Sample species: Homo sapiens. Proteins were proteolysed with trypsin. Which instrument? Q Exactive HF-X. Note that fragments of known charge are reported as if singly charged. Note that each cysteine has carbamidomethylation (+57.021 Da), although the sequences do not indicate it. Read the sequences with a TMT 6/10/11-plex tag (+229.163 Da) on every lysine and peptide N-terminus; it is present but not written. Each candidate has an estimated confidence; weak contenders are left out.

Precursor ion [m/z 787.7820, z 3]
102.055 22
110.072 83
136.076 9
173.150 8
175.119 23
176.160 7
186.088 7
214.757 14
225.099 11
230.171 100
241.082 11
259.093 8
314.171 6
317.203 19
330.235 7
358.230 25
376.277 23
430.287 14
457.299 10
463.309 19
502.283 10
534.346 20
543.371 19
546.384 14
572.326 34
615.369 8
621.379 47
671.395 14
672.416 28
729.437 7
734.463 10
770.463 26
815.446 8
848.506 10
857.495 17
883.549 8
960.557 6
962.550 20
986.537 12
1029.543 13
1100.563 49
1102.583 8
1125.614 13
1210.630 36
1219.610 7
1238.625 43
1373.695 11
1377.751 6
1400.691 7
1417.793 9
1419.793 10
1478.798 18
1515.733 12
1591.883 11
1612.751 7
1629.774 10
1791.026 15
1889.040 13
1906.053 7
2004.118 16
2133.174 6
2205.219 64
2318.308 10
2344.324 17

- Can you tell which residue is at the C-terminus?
  R = arginine.

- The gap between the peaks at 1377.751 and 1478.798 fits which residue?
  Difference 101.047, in line with threonine (T) (residue mass 101.048).

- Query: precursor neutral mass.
  2360.324 Da. Working: subtract the proton mass 1.00728 from the m/z, then multiply by 3.

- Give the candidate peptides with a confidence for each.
  QVDVVITCTGNKNVVTR
P(correct): 0.99

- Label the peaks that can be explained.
  230.171 tag ion; 572.326 b3; 770.463 b5; 358.230 b1; 175.119 y1; 1478.798 y11; 2004.118 y16; 671.395 b4; 1591.883 y12; 457.299 b2; 883.549 b6; 330.235 a1; 1377.751 y10